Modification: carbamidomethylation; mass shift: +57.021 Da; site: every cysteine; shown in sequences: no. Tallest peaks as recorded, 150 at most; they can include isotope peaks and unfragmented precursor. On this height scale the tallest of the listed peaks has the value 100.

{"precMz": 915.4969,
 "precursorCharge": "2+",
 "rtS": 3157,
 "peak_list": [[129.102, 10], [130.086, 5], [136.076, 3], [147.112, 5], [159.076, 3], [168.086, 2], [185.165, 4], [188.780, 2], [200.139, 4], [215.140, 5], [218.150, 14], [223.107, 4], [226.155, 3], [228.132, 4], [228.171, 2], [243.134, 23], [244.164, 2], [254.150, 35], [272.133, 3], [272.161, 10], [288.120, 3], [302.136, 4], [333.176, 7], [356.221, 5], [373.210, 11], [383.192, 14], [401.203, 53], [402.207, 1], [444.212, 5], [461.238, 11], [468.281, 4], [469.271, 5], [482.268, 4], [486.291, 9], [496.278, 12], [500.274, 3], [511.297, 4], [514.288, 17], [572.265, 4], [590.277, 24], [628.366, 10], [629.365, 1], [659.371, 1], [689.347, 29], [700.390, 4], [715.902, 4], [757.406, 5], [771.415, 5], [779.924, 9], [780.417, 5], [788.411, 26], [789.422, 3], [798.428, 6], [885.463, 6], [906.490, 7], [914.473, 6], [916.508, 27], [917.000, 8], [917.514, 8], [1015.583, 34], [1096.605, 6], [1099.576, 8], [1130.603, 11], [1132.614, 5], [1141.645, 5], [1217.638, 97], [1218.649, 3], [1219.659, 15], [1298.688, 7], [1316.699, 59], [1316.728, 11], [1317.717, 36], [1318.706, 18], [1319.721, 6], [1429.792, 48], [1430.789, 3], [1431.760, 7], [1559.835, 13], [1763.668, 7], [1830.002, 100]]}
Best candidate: GTIEIVSDVKVVEQDAK
Posterior probability: 99%
Calculated monoisotopic mass: 1828.9782 Da; Error: +0.6 ppm; Bonds covered: 14 of 16; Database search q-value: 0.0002; From protein: 60S acidic ribosomal protein P0 (RPP0, A0A1D8PQS0); Protein positions: 148-164; Order not fixed by the main ion series: G1-T2, V9-K10
Matched peaks:
m/z 129.102: y1-H2O
m/z 130.086: y1-NH3
m/z 147.112: y1
m/z 159.076: b2
m/z 200.139: y2-H2O
m/z 215.140: internal TI
m/z 218.150: y2
m/z 228.171: internal VK
m/z 243.134: internal IE
m/z 244.164: a3
m/z 254.150: b3-H2O
m/z 272.161: b3
m/z 302.136: internal VSD
m/z 333.176: y3
m/z 356.221: internal IEI
m/z 373.210: a4
m/z 383.192: b4-H2O
m/z 401.203: b4
m/z 402.207: b4 isotope
m/z 444.212: y4-NH3
m/z 461.238: y4
m/z 486.291: a5
m/z 496.278: b5-H2O
m/z 514.288: b5
m/z 572.265: y5-H2O
m/z 590.277: y5
m/z 689.347: y6
m/z 700.390: b7
m/z 771.415: y14-NH3++
m/z 779.924: y14++
m/z 788.411: y7
m/z 906.490: precursor-H2O++
m/z 1015.583: y9
m/z 1130.603: y10
m/z 1141.645: b11
m/z 1217.638: y11
m/z 1218.649: y11 isotope
m/z 1298.688: y12-H2O
m/z 1316.699: y12
m/z 1429.792: y13
m/z 1430.789: y13 isotope

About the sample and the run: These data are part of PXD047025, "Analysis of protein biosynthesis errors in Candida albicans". Sample from Candida albicans. Experimental condition: strain: T0; genotype: wild type; material: cells; medium: YPD; time: exponential phase (OD 1.0-1.5). For digestion, trypsin was used. Mass spectrometer used: Q Exactive.